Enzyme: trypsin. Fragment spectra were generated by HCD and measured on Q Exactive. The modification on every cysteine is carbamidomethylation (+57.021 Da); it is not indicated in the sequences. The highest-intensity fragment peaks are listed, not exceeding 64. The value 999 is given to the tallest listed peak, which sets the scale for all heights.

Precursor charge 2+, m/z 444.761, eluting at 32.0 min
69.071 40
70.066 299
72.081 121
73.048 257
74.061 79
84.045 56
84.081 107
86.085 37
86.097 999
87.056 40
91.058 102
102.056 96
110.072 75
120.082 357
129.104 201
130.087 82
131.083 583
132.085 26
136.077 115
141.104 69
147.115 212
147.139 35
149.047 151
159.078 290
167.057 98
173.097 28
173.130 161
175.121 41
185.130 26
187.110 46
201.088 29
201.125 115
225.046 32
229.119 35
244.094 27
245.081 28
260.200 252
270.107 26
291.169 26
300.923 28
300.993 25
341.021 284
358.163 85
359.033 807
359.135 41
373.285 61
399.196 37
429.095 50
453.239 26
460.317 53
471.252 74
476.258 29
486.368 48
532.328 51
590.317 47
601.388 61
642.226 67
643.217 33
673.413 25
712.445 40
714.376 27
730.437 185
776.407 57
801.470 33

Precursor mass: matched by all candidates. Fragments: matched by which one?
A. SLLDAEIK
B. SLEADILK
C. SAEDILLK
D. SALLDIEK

C. Ion types: b and y; matched: 4 for A, 5 for B, 8 for C and 4 for D.

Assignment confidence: very strong
What each peak is: 147.115 [y1], 260.200 [y2], 373.285 [y3], 486.368 [y4], 601.388 [y5], 730.437 [y6], 801.470 [y7], 159.078 [b2], 129.104 [y1-18], 130.087 [y1-17], 270.107 [b3-18], 131.083 [a2], 358.163 [int EDI], 84.045 [imm(E-18)], 84.081 [imm(K-17)], 86.097 [imm(L/I)], 102.056 [imm(E)], 132.085 [a2 M+1]